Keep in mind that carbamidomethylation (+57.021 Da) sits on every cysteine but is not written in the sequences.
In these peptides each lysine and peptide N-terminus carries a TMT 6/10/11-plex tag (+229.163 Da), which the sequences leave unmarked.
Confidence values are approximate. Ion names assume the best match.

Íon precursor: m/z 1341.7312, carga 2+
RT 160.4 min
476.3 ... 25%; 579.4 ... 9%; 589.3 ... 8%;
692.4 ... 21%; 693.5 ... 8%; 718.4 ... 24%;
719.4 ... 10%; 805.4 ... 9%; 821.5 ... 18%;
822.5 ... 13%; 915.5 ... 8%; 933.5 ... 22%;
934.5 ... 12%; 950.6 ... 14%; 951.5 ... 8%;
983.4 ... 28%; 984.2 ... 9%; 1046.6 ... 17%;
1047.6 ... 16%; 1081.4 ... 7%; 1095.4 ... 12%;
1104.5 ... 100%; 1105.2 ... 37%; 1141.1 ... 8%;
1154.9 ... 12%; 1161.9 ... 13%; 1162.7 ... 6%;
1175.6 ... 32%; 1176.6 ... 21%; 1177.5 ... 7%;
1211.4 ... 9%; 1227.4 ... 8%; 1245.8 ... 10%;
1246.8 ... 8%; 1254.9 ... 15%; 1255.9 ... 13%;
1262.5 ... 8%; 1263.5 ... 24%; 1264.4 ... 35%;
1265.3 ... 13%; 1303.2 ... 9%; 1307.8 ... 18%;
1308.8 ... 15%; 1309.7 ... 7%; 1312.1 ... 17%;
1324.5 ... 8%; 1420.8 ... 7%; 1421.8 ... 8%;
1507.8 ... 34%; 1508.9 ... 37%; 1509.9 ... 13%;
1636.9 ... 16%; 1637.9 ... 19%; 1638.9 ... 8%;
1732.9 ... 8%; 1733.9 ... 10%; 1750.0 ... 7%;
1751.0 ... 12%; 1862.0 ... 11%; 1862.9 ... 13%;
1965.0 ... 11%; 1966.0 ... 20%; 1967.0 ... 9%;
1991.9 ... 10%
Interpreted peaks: b2 = 476.3 | y5 = 579.4 | b3 = 589.3 | y6 = 692.4 | y6 13C = 693.5 | b4 = 718.4 | b4 13C = 719.4 | b5 = 805.4 | y7 = 821.5 | b6-18 = 915.5 | b6 = 933.5 | b6 13C = 934.5 | y8 = 950.6 | y8 13C = 951.5 | y15^2 = 983.4 | b7 = 1046.6 | b15^2 = 1081.4 | y17^2 = 1104.5 | b16^2 = 1154.9 | y18^2 = 1161.9 | b8 = 1175.6 | b8 13C = 1176.6 | b18^2 = 1254.9 | b9 = 1262.5 | y9 = 1307.8 | y9 13C = 1308.8 | y10 = 1420.8 | y10 13C = 1421.8 | y11 = 1507.8 | y11 13C = 1508.9 | y12 = 1636.9 | y12 13C = 1637.9 | y13 = 1750.0 | b12 = 1862.0 | b12 13C = 1862.9 | y15 = 1965.0
Sequence: MDLESQIESLKEELGFLSR 90%
Chemical formula: C112[13C]8H198N26[15N]2O38S
Theoretical neutral mass: 2681.4352 Da
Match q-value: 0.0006
Species: Bos taurus

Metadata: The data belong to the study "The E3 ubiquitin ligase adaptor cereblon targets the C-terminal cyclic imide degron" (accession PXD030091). The study covers Homo sapiens and Bos taurus. The study maps C-terminal cyclic imide post-translational modifications in proteins and tests whether the E3 ligase adaptor cereblon recognises them as degrons. Proteomes of tissues (red blood cells, bovine lens) and human cell lines were profiled by TMT-labelled quantitative proteomics to see how cereblon regulates these modifications globally. Conditions of this sample: material: eye lens; extract: tryptic peptides, high-pH reversed-phase fraction; fraction: 4. The peptides result from digestion with trypsin. Mass spectrometer Orbitrap Fusion Lumos, fragmentation CID. Fragments were measured at unit resolution, so match them within 0.5 m/z.